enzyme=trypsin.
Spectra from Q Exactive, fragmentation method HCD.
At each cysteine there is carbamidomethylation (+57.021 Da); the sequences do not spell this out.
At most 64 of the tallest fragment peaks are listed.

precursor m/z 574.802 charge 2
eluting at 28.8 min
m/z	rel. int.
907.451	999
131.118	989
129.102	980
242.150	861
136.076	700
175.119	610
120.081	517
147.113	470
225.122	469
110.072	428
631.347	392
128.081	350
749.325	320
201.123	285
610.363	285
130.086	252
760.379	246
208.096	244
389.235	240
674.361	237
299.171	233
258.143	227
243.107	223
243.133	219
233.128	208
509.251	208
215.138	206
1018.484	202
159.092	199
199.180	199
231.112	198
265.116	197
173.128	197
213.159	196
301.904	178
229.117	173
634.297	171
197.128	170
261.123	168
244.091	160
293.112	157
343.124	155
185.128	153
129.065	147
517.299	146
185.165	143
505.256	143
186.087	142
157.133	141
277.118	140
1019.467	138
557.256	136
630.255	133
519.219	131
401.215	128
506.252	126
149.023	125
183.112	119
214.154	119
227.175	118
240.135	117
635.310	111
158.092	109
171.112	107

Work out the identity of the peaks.
120.081 = imm F, 129.102 = y1-H2O, 130.086 = y1-NH3, 147.113 = y1, 214.154 = a2, 225.122 = b2-NH3, 242.150 = b2, 258.143 = y2-H2O, 389.235 = y3, 509.251 = y8-H2O++, 517.299 = y4, 519.219 = internal QFEN, 631.347 = y5, 760.379 = y6, 907.451 = y7, 1018.484 = y8-NH3

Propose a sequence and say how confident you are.
LQFENQLEK
Assignment confidence: 0.99

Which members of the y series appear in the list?
y1, y3, y4, y5, y6 and y7.

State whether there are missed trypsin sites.
Count: 0.

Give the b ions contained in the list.
b2.

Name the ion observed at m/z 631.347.
m/z 631.347: y5, the last 5 residues (NQLEK), charge 1+.